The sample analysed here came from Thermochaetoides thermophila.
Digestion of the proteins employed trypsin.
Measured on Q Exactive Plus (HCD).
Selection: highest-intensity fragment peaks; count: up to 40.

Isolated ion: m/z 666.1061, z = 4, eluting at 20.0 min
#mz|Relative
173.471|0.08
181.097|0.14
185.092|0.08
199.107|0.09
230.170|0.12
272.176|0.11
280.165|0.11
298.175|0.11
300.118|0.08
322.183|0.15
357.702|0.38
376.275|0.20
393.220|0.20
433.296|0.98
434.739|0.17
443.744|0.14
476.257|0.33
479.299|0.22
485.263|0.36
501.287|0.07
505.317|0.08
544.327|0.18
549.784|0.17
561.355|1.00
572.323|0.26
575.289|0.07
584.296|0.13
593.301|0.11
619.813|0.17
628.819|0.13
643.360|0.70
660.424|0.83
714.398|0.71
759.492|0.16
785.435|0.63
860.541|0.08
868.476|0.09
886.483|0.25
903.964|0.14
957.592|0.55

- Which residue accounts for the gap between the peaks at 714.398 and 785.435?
  That is a gap of 71.037, so it matches alanine (A) (residue mass 71.037).

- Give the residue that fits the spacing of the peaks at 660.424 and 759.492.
  With a residue mass of 99.068, valine (V) matches the gap of 99.068.

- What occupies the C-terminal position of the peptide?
  It is lysine (K).

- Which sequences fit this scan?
  (+229.16)-EAAAAAATTESAVDSEPTVVQGK(+229.16)
Estimated confidence: 99%
Other candidates: none

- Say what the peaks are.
  376.275 y1, 433.296 y2, 561.355 y3, 660.424 y4, 759.492 y5, 860.541 y6, 957.592 y7, 479.299 y7²⁺, 501.287 b3, 572.323 b4, 643.360 b5, 714.398 b6, 785.435 b7, 886.483 b8, 544.327 y3-NH3, 868.476 b8-H2O, 181.097 PT-H2O internal, 199.107 PT internal, 280.165 PTV-H2O internal, 298.175 PTV internal, 230.170 intact tag

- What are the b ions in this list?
  b3, b4, b5, b6, b7 and b8.

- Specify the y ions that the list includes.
  y1, y2, y3, y4, y5, y6 and y7.

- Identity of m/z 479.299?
  The peak at m/z 479.299 comes from y7²⁺, that is, the last 7 residues (PTVVQGK), charge 2+.

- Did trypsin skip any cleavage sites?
  No site was missed.